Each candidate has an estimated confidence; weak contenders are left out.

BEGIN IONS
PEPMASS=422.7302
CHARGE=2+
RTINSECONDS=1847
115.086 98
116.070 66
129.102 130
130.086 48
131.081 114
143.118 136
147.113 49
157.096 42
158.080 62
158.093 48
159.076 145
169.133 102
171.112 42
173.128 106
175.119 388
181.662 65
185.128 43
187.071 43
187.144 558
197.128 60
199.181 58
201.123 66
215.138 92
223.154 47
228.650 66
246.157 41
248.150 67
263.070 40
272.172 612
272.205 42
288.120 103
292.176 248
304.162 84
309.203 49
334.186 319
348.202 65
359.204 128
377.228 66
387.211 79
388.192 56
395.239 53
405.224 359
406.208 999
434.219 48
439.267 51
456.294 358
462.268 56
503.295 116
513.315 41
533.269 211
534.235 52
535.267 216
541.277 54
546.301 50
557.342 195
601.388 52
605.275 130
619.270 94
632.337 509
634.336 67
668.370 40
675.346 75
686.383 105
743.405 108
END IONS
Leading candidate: TGETPLAR 99%
Modifications: none | Calculated monoisotopic mass: 843.4450 Da | Mass error: +1.0 ppm | Explained intensity: 20% | Cleavages seen: 6 of 7 | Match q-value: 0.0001 | Source protein: DUF190 domain-containing protein (Rv3071, P95087) | Neutral mass: 843.446 Da
Marked peaks: 175.12 is y1+ +R, 246.16 is y2+ +A, 456.29 is y4+ +PL, 228.65 is y4++, 557.34 is y5+ +T, 686.38 is y6+ +E, 743.41 is y7+ +G, 159.08 is b2+ +TG, 288.12 is b3+ +E, 158.09 is y1-NH3+, 439.27 is y4-NH3+, 668.37 is y6-H2O+, 131.08 is a2+

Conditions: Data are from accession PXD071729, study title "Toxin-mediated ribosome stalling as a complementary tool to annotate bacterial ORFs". The sample analysed here came from Mycobacterium tuberculosis H37Rv. Digestion protease: trypsin. Source instrument: Orbitrap Eclipse.